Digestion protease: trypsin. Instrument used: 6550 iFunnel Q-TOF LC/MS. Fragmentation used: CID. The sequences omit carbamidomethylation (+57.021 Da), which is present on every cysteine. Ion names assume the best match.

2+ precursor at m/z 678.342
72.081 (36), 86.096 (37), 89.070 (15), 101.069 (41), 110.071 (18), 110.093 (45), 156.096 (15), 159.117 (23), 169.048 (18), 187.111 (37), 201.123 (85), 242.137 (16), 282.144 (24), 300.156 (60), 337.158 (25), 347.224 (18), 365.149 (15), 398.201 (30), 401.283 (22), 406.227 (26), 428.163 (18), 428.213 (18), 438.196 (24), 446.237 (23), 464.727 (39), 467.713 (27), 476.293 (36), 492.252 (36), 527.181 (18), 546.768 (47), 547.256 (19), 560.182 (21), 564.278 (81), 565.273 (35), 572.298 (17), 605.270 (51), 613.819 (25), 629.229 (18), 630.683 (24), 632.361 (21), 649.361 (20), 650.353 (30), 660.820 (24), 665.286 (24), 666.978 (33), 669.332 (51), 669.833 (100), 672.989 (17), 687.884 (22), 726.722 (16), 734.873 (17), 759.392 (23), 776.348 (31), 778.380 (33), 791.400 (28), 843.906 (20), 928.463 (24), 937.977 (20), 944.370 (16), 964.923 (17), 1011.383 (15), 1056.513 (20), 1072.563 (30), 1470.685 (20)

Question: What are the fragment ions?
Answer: 492.252 -> y4 | 791.400 -> y7 +LGE | 928.463 -> y8 +H | 1056.513 -> y9 +Q | 564.278 -> y10++ +A | 613.819 -> y11++ +V | 300.156 -> b3 +EVA | 428.213 -> b4 +Q | 565.273 -> b5 +H | 282.144 -> b3-H2O | 547.256 -> b5-H2O | 467.713 -> b9-NH3++ | 201.123 -> a2 | 669.332 -> precursor-H2O++ | 669.833 -> precursor-NH3++ | 337.158 -> int AQH | 72.081 -> imm V | 86.096 -> imm L/I | 101.069 -> imm Q | 110.071 -> imm H

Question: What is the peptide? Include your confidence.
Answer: {"EVAQHLGESMVR": "confident"}

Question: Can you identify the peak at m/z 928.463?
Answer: m/z 928.463 corresponds to y8, i.e. the last 8 residues (HLGESMVR), charge 1+.

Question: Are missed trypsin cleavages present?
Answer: No.